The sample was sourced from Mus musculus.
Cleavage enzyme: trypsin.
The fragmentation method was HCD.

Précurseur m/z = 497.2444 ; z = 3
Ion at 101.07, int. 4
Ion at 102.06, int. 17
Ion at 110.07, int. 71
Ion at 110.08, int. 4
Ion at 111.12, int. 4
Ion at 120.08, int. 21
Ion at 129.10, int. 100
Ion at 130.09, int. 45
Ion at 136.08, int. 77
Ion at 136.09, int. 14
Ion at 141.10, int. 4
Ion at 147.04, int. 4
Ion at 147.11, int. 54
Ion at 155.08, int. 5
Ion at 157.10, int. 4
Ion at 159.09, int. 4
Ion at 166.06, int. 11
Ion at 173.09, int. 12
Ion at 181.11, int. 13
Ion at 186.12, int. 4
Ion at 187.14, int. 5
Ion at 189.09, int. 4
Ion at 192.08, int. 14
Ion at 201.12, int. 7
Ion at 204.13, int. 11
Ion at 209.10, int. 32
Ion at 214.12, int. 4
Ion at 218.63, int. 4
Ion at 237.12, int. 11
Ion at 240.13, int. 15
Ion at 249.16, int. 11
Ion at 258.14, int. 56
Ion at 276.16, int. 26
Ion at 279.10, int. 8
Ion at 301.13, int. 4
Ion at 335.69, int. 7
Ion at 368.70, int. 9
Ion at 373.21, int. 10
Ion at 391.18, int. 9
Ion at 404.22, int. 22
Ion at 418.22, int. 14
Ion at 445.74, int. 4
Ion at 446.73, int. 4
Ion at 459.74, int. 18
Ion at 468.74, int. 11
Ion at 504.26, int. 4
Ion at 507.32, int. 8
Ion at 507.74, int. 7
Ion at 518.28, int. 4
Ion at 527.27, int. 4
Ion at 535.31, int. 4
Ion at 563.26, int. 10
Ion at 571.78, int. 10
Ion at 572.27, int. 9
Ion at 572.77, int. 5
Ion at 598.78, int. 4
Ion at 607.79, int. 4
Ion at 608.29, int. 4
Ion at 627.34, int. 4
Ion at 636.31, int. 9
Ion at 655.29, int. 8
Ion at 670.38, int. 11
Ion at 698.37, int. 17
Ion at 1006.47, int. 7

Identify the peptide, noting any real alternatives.
AHARVYHTYDEK [99%]

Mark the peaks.
147.11 -> y1 | 276.16 -> y2 | 391.18 -> y3 | 655.29 -> y5 | 209.10 -> b2 | 218.63 -> b4^2 | 535.31 -> b5 | 698.37 -> b6 | 418.22 -> b7^2 | 468.74 -> b8^2 | 607.79 -> b10^2 | 129.10 -> y1-18 | 130.09 -> y1-17 | 258.14 -> y2-18 | 518.28 -> b5-17 | 459.74 -> b8-18^2 | 598.78 -> b10-18^2 | 181.11 -> a2 | 507.32 -> a5 | 670.38 -> a6 | 279.10 -> int. YD | 301.13 -> int. YH | 102.06 -> Imm-E | 110.07 -> Imm-H | 136.08 -> Imm-Y | 608.29 -> b10^2 M+1